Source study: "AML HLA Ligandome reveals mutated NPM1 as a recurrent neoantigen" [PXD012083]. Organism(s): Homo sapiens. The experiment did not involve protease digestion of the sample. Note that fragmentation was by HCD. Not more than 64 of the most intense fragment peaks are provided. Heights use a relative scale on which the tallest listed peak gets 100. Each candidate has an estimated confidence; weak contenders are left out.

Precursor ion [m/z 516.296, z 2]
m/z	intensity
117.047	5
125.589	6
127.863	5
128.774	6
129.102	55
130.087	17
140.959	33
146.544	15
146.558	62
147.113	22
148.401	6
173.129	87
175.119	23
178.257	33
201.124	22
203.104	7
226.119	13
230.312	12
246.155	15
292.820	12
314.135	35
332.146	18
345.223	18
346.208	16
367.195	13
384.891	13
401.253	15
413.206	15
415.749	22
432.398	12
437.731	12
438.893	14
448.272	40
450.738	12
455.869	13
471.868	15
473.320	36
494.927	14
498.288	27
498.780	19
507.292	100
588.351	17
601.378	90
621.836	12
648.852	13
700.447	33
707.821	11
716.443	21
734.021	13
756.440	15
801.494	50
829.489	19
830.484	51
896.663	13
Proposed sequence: ETTVQKVAR 99%
Modifications: none | Elemental formula: C43H78N14O15 | Monoisotopic mass: 1030.5771 Da | Explained intensity: 35% | Backbone bonds with an ion: 7 of 8 | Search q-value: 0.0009 | From protein: U4/U6.U5 tri-snRNP-associated protein 1 (SART1, O43290) | Precursor neutral mass: 1030.577 Da | Residues the ladder does not order: E1-T2
Labelled peaks: 507.292 [parent-H2O++] | 601.378 [y5] | 801.494 [y7] | 473.320 [y4] | 314.135 [b3-H2O] | 700.447 [y6] | 175.119 [y1] | 345.223 [y3] | 332.146 [b3] | 246.155 [y2] | 401.253 [y7++] | 413.206 [b4-H2O] | 203.104 [a2]